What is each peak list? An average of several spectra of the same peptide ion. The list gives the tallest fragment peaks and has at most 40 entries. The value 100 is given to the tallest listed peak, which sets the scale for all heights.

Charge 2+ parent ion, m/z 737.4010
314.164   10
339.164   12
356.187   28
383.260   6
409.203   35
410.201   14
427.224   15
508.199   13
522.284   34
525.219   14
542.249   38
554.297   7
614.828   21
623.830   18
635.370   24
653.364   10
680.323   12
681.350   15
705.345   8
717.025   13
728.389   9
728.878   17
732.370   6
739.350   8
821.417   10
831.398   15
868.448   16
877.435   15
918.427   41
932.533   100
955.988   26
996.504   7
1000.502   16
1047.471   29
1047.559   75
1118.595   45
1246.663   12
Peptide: LNQADPSIIIFDK
Conf.: firm
Modifications: none; Molecular formula: C67H108N16O21; Matched intensity: 64%; Cleavages seen: 7 of 12; Residues whose order the peaks leave open: L1-N2, P6-I8, F11-K13
Explained peaks: 339.164 b3-NH3; 356.187 b3; 409.203 y3; 410.201 b4-NH3; 427.224 b4; 522.284 y4; 525.219 b5-NH3; 542.249 b5; 614.828 y11-H2O^2; 623.830 y11^2; 635.370 y5; 728.389 parent-H2O^2; 728.878 parent-NH3^2; 932.533 y8; 1047.559 y9; 1118.595 y10; 1246.663 y11

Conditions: Taxonomy: Zea mays. Fragmentation | CID.